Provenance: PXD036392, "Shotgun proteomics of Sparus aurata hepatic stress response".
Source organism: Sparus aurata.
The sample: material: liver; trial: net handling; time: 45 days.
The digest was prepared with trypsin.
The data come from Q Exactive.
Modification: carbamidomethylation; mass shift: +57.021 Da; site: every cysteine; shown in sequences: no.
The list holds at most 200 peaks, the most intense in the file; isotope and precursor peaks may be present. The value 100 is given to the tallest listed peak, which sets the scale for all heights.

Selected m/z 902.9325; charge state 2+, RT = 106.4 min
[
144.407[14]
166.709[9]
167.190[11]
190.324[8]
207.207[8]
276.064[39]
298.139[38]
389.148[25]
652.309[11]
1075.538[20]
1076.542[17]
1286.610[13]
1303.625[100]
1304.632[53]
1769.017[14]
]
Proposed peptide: DCIIPMGITSENVAER
Reliability: good, 90%
Chemical formula: C74H125N21O27S2
Calculated mass: 1803.8495 Da
Mass error: +0.5 ppm
Intensity explained: 73%
Bonds covered: 4 of 15
Protein match: Acetyl-CoA acyltransferase 1 (ACAA1, A0A671VMM4)
Position in protein: 174-189
Residues whose order the peaks leave open: D1-C2, P5-M6, G7-R16
Annotation: b2 at 276.06; b3 at 389.15; y12²⁺ at 652.31; y10 at 1075.54; y10 13C at 1076.54; y12-NH3 at 1286.61; y12 at 1303.63; y12 13C at 1304.63